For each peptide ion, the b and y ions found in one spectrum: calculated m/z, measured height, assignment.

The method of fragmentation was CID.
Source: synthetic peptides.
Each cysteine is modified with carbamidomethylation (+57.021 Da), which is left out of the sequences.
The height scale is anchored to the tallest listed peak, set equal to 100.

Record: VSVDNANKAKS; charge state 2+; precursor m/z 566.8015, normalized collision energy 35
187.108 13.8 b2+
234.145 9.4 y2+
305.182 11.0 y3+
366.704 5.3 y7++
401.203 22.8 b4+
424.217 3.7 y8++
433.277 6.2 y4+
473.751 28.6 y9++
514.280 100.0 b10++
515.246 20.3 b5+
517.267 36.8 y10++
547.320 15.6 y5+
586.283 1.4 b6+
618.357 10.3 y6+
700.326 6.0 b7+
732.400 39.1 y7+
828.421 7.3 b8+
847.427 17.9 y8+
899.458 42.8 b9+
946.495 9.2 y9+
1033.527 1.3 y10+

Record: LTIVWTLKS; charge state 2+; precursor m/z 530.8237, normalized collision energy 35
215.139 6.9 b2+
234.145 5.2 y2+
328.223 4.4 b3+
347.229 2.4 y3+
367.216 0.8 y6++
427.292 13.6 b4+
448.277 4.7 y4+
474.282 26.5 y8++
478.302 100.0 b8++
613.371 29.3 b5+
634.356 9.7 y5+
714.419 2.2 b6+
733.424 10.0 y6+
827.503 12.6 b7+
846.508 18.3 y7+
947.556 2.8 y8+
955.598 4.8 b8+

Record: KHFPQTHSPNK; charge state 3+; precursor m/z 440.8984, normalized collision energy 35
147.113 0.8 y1+
207.118 0.1 b3++
261.156 0.4 y2+
266.161 1.7 b2+
291.653 1.0 y5++
342.177 0.8 y6++
358.208 2.2 y3+
406.206 1.5 y7++
413.230 3.8 b3+
445.241 2.1 y4+
454.733 4.2 y8++
482.243 3.6 b8++
510.282 0.7 b4+
528.267 17.6 y9++
582.299 1.3 y5+
587.791 9.5 b10++
596.797 100.0 y10++
638.341 0.1 b5+
683.347 1.0 y6+
739.389 0.6 b6+
811.406 0.3 y7+
876.448 0.2 b7+
908.458 7.9 y8+
963.480 0.2 b8+
1055.527 0.4 y9+

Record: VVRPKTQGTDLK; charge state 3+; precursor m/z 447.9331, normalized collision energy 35
147.113 5.0 y1+
178.126 0.3 b3++
188.116 0.2 y3++
199.144 2.9 b2+
260.197 37.5 y2+
267.150 0.4 y5++
290.700 1.0 b5++
341.224 3.3 b6++
355.245 11.3 b3+
375.224 1.4 y3+
381.703 2.7 y7++
405.253 5.7 b7++
445.751 0.1 y8++
452.298 0.3 b4+
476.271 1.0 y4+
484.288 1.9 b9++
494.277 1.9 y9++
533.293 33.2 y5+
541.801 100.0 b10++
572.328 7.9 y10++
580.393 14.0 b5+
598.343 14.0 b11++
621.862 5.9 y11++
661.352 2.7 y6+
681.441 1.5 b6+
762.399 0.7 y7+
809.499 0.3 b7+
866.521 0.5 b8+
967.568 0.3 b9+